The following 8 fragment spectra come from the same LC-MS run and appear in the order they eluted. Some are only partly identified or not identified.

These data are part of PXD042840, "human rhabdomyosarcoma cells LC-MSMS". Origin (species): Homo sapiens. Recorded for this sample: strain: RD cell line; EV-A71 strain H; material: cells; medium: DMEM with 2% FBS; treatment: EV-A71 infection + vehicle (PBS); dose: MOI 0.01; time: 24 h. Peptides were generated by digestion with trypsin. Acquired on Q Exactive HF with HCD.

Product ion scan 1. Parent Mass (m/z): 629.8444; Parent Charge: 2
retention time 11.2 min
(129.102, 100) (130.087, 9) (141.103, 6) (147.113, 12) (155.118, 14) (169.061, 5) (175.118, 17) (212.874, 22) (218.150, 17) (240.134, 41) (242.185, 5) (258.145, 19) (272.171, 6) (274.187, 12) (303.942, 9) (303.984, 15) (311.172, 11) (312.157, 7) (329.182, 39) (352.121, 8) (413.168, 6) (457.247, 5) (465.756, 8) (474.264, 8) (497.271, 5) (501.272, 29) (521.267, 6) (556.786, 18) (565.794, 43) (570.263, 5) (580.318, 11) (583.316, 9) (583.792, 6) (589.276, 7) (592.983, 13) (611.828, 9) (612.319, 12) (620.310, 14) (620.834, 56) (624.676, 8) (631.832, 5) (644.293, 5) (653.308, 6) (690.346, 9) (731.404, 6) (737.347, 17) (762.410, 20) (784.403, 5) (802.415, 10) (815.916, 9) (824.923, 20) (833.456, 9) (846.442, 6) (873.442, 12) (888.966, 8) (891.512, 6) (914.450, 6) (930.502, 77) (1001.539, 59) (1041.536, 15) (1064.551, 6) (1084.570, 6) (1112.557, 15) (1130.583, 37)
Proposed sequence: KEAPAPPKAEAK plus a sodium ion in place of a proton (+21.982 Da), site not determined
Confidence: probable, 90%
Next best: none in contention
Protein: Large ribosomal subunit protein uL23 (RPL23A, P62750)
Precursor neutral mass: 1257.674 Da
Assigned peaks: y1+ at 147.113, y2+ at 218.150, y7+ at 762.410, y8+ at 833.456, y9+ at 930.502, y9++ at 465.756, y10+ at 1001.539, y10++ at 501.272, y11+ at 1130.583, y11++ at 565.794, b2+ at 258.145, b3+ at 329.182, b5+ at 497.271, b10+ at 1041.536, b10++ at 521.267, b11++ at 556.786, y1-H2O+ at 129.102, y1-NH3+ at 130.087, y9-NH3++ at 457.247, b2-H2O+ at 240.134, b3-H2O+ at 311.172, b3-NH3+ at 312.157, precursor-H2O++ at 620.834

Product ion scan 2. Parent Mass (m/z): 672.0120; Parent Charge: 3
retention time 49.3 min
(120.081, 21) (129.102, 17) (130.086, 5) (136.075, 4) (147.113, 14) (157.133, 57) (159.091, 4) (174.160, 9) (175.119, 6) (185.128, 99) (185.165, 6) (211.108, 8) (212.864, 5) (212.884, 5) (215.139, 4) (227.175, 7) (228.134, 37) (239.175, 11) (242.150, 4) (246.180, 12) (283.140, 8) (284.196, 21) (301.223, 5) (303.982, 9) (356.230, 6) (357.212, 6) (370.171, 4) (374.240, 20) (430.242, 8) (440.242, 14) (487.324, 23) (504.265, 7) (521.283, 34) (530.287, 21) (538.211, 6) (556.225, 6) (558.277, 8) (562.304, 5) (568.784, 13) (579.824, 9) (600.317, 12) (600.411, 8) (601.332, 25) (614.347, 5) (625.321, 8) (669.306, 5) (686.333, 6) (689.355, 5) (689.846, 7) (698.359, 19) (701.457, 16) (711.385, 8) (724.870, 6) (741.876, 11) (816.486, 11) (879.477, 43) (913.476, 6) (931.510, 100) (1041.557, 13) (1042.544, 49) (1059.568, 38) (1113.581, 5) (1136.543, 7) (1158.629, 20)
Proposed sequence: VGLN[Deamidated]FSPGQSFPASQAHLR
Confidence: likely, 70%
Next best: VGLNFSPGQSFPASQAHLR via the M+1 peak (unlikely, 10%); anything else (unlikely, 20%)
A deamidated peptide is hard to tell from a heavier isotope of the unmodified one.
Precursor neutral mass: 2013.014 Da
Assigned peaks for the leading candidate: y1+ at 175.119, y6+ at 711.385, y8+ at 879.477, y8++ at 440.242, y10+ at 1113.581, y13++ at 698.359, y14++ at 741.876, y13-H2O++ at 689.355, y13-NH3++ at 689.846, a2+ at 129.102, imm(F) at 120.081

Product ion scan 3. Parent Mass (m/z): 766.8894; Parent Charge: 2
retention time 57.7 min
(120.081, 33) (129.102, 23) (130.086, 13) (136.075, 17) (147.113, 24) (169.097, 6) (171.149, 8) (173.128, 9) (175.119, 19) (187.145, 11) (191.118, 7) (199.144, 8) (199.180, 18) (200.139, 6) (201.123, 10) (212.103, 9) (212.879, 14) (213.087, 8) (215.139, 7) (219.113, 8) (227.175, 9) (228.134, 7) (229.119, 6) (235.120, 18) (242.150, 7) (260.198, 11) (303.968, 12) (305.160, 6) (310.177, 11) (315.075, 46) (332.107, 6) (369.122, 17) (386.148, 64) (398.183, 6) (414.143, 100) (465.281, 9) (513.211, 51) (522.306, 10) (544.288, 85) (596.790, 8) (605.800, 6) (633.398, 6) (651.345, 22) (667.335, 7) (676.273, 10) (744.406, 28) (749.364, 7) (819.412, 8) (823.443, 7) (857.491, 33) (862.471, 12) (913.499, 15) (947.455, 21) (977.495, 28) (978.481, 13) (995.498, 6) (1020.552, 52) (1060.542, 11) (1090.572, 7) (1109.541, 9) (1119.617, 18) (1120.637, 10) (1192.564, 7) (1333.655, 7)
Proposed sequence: C[Pyro-carbamidomethyl]GNVVYISIPHYK
Confidence: possible, 40%
Next best: anything else (possible, 60%)
Precursor neutral mass: 1531.764 Da
Assigned peaks: y1+ at 147.113, y2+ at 310.177, y4+ at 544.288, y6+ at 744.406, y7+ at 857.491, y8+ at 1020.552, y9+ at 1119.617, b3+ at 315.075, b4+ at 414.143, b5+ at 513.211, b6+ at 676.273, y1-H2O+ at 129.102, y1-NH3+ at 130.086, a4+ at 386.148, internal VV-CO at 171.149, internal IS-CO at 173.128, internal VV at 199.144, internal IS at 201.123, internal PH at 235.120, internal PHY at 398.183, imm(Y) at 136.075

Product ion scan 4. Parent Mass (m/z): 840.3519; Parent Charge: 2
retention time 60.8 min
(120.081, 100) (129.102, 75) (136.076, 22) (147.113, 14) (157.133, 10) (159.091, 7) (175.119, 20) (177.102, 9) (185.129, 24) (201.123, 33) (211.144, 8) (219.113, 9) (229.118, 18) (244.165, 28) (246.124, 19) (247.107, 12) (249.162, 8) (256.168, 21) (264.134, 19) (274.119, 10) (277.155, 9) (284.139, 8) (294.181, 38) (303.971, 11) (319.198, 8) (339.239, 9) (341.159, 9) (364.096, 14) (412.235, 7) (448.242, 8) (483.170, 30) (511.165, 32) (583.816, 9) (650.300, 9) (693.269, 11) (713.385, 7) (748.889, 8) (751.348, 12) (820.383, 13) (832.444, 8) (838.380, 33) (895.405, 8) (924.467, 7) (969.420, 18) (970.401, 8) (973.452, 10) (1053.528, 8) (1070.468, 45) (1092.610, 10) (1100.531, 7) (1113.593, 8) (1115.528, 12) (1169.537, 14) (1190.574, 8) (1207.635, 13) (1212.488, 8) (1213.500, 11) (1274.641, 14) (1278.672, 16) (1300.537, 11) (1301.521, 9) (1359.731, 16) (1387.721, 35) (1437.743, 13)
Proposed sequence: C[Pyro-carbamidomethyl]YGFVTMSTSDEATK
Confidence: likely, 70%
Next best: anything else (unlikely, 30%)
Precursor neutral mass: 1678.689 Da
Assigned peaks: y1+ at 147.113, y3+ at 319.198, y4+ at 448.242, y6+ at 650.300, y7+ at 751.348, y8+ at 838.380, y9+ at 969.420, y10+ at 1070.468, y11+ at 1169.537, b3+ at 364.096, b4+ at 511.165, y1-H2O+ at 129.102, b6-H2O+ at 693.269, a4+ at 483.170, imm(F) at 120.081, imm(Y) at 136.076

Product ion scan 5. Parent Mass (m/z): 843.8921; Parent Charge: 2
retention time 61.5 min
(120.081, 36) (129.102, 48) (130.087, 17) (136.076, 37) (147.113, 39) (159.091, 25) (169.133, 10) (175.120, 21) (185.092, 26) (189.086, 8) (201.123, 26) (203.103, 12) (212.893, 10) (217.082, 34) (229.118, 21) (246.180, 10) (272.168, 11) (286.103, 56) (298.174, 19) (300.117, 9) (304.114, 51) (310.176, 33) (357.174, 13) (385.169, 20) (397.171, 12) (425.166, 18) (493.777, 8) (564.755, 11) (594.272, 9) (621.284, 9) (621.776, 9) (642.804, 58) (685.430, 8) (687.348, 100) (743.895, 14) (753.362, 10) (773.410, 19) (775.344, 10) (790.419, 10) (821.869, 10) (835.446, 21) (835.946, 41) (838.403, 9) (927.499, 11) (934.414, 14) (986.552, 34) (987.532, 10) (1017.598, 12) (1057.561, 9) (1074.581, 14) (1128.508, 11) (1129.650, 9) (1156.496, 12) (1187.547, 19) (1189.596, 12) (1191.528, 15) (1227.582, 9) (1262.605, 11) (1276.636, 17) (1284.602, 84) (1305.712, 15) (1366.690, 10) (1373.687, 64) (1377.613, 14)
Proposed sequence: SESVPPVTDWAWYK and a sodium ion in place of a proton (+21.982 Da), position not fixed by the fragments
Confidence: probable, 90%
Next best: none in contention
Protein: Basigin (BSG, P35613)
Precursor neutral mass: 1685.770 Da
Assigned peaks: y1+ at 147.113, y2+ at 310.176, y9+ at 1187.547, y9++ at 594.272, y10+ at 1284.602, y10++ at 642.804, b2+ at 217.082, b3+ at 304.114, b9+ at 934.414, b11+ at 1191.528, b12+ at 1377.613, y1-H2O+ at 129.102, y1-NH3+ at 130.087, b3-H2O+ at 286.103, b4-H2O+ at 385.169, a2+ at 189.086, internal PVT at 298.174, imm(Y) at 136.076, imm(W) at 159.091

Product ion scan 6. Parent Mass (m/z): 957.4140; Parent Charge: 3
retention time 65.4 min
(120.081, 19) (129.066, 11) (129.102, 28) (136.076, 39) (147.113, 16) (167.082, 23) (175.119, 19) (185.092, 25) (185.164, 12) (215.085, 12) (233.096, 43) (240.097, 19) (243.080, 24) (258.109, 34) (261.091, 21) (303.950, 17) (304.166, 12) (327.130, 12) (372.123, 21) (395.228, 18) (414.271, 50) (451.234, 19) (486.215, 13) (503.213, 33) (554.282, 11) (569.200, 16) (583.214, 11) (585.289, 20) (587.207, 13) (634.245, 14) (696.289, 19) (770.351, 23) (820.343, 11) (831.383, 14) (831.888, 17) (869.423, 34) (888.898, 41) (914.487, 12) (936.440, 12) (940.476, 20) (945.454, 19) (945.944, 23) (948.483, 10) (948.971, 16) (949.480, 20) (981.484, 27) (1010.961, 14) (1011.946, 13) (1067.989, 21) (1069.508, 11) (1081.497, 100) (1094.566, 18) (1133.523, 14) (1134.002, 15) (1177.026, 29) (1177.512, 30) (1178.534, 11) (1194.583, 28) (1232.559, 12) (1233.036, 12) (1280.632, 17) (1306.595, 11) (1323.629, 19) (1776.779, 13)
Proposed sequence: EMEQSMNMLN[Deamidated]SNHELPDVSEFMTR
Confidence: probable, 85%
Next best: EMEQSMNMLNSN[Deamidated]HELPDVSEFMTR (unlikely, 15%)
Too few site-determining ions to place the modification firmly.
Mods: deamidation on N10
Molecular formula: C117H184N32O44S4
Monoisotopic mass: 2869.2027 Da
Matched intensity: 46%
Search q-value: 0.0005
Protein: Endoplasmic reticulum membrane protein complex subunit 7 (EMC7, Q9NPA0)
Precursor neutral mass: 2869.220 Da
Assigned peaks for the leading candidate: y1+ at 175.119, y4+ at 554.282, y6+ at 770.351, y7+ at 869.423, y9+ at 1081.497, y10+ at 1194.583, y11+ at 1323.629, y14++ at 831.383, y15+ at 1776.779, y15++ at 888.898, y16++ at 945.454, y17++ at 1010.961, y18++ at 1067.989, y20++ at 1177.026, b2+ at 261.091, y11-NH3+ at 1306.595, y16-H2O++ at 936.440, b2-H2O+ at 243.080, b3-H2O+ at 372.123, b5-H2O+ at 587.207, a2+ at 233.096, internal EQ-H2O at 240.097, internal EQ at 258.109, imm(F) at 120.081, y14++ isotope at 831.888

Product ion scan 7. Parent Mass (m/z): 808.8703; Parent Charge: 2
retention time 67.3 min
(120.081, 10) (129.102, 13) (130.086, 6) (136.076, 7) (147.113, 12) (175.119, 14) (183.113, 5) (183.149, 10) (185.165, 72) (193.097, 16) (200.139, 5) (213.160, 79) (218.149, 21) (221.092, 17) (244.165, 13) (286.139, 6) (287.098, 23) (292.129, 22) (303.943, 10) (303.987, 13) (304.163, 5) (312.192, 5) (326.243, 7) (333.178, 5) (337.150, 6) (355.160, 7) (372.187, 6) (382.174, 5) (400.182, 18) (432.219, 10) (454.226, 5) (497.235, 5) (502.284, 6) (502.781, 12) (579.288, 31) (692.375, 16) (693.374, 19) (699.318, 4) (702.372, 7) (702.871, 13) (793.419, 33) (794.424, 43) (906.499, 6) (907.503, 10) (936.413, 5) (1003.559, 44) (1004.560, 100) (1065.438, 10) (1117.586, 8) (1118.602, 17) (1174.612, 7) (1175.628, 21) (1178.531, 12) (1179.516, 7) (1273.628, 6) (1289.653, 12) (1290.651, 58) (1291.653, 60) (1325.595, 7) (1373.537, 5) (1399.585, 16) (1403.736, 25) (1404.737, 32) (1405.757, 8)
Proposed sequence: GYAFIEFASFEDAK with a sodium ion in place of a proton (+21.982 Da); the site is not settled
Confidence: probable, 90%
Next best: none in contention
Protein: Nucleolin (NCL, P19338)
Precursor neutral mass: 1615.726 Da
Assigned peaks: y1+ at 147.113, y2+ at 218.149, y3+ at 355.160, y8+ at 936.413, y9+ at 1065.438, y10+ at 1178.531, y11+ at 1325.595, b2+ at 221.092, b3+ at 292.129, b12+ at 1399.585, y1-H2O+ at 129.102, y1-NH3+ at 130.086, y2-H2O+ at 200.139, y3-H2O+ at 337.150, a2+ at 193.097, imm(F) at 120.081, imm(Y) at 136.076

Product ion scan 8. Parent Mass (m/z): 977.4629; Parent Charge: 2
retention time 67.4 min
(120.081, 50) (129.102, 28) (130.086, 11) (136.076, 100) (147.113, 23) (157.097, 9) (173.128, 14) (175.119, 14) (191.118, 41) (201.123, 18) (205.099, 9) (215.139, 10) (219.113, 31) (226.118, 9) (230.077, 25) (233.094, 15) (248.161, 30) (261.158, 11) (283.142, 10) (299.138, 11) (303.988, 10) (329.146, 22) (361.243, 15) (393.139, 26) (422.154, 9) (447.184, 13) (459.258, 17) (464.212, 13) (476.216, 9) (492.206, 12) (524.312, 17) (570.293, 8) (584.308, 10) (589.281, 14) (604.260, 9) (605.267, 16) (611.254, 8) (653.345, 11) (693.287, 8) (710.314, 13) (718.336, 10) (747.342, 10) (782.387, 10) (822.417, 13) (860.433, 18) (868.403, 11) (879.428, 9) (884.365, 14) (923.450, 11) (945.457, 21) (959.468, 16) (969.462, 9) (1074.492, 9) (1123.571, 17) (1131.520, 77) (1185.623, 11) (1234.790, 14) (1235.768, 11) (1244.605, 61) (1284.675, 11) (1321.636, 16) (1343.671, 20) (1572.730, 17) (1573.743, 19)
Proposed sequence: AFYN[Deamidated]NVLGEYEEYITK
Confidence: likely, 80%
Next best: AFYNN[Deamidated]VLGEYEEYITK (unlikely, 20%)
Too few site-determining ions to place the modification firmly.
Protein: Ornithine aminotransferase, mitochondrial (OAT, P04181)
Precursor neutral mass: 1952.911 Da
Assigned peaks for the leading candidate: y1+ at 147.113, y2+ at 248.161, y3+ at 361.243, y4+ at 524.312, y5+ at 653.345, y6+ at 782.387, y7+ at 945.457, y8+ at 1074.492, y9+ at 1131.520, y10+ at 1244.605, y11+ at 1343.671, y13+ at 1572.730, y14++ at 868.403, b2+ at 219.113, b5+ at 611.254, b6+ at 710.314, y1-H2O+ at 129.102, y1-NH3+ at 130.086, b6-NH3+ at 693.287, a2+ at 191.118, internal IT at 215.139, internal N[Deamidated]N at 230.077, internal N[Deamidated]NV at 329.146, internal YN[Deamidated]N at 393.139, internal EYE at 422.154, internal YN[Deamidated]NV at 492.206, imm(F) at 120.081, imm(Y) at 136.076, y13+ isotope at 1573.743